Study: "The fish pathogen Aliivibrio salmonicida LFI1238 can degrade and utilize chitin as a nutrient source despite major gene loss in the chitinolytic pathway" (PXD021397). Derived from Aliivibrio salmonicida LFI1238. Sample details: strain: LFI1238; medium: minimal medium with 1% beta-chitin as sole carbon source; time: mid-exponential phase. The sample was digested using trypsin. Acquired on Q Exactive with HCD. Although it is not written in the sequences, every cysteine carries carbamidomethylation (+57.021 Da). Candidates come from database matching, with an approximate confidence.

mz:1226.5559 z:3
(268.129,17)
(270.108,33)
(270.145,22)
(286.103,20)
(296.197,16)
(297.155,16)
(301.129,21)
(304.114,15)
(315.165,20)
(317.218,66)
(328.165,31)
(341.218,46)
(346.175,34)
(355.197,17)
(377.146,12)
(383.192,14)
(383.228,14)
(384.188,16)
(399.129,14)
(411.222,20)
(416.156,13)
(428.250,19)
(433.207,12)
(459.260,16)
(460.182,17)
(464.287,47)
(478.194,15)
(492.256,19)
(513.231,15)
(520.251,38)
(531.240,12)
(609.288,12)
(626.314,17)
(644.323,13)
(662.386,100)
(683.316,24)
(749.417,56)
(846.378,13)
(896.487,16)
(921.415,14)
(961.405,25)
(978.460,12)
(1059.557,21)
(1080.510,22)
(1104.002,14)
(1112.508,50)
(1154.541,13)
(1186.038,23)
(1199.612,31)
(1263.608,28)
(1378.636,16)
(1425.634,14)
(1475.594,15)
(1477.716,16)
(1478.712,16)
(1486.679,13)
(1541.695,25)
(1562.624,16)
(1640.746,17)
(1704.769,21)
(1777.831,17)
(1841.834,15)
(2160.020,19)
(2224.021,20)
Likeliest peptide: LNISSEWNDFTFPGDIHYYN[+0.9840]GM[+15.9949]YFSPTFIGK
Chance of being right: 99%
Mods: deamidation on N20 and oxidation on M22 | Molecular formula: C173H233N37O51S | Calculated mass: 3676.6497 Da | Precursor mass error: -1.0 ppm | Bonds covered: 16 of 30 | Protein: Exported protein, putative phage protein (VSAL_I1922, B6EGM7) | Protein's organism: Aliivibrio salmonicida | Precursor neutral mass: 3676.646 Da | Residues the ladder does not order: L1-I3, S5-E6, W7-T11, P13-I16, G21-M22, P26-T27, I29-K31
Fragment annotation: 270.108 (internal PGD), 286.103 (internal SSE-H2O), 297.155 (internal NIS-H2O), 301.129 (internal WN), 304.114 (internal SSE), 315.165 (internal NIS), 317.218 (y3), 328.165 (internal TFP-H2O), 341.218 (b3), 346.175 (internal TFP), 377.146 (internal NDF), 383.192 (internal PGDI), 411.222 (b4-NH3), 416.156 (internal WND), 428.250 (b4), 433.207 (internal FSPT), 459.260 (internal PTFI), 464.287 (y4), 478.194 (internal NDFT), 520.251 (internal PGDIH), 626.314 (b6-H2O), 644.323 (b6), 662.386 (y6), 683.316 (internal PGDIHY), 749.417 (y7), 896.487 (y8), 921.415 (y15++), 978.460 (b17-H2O++), 1059.557 (y9), 1080.510 (y19-CH4SO++), 1104.002 (y19-NH3++), 1112.508 (y19++), 1186.038 (y20++), 1199.612 (y11-CH4SO), 1263.608 (y11), 1378.636 (y12), 1541.695 (y13), 1704.769 (y14), 1777.831 (y15-CH4SO), 1841.834 (y15), 2160.020 (y19-CH4SO), 2224.021 (y19)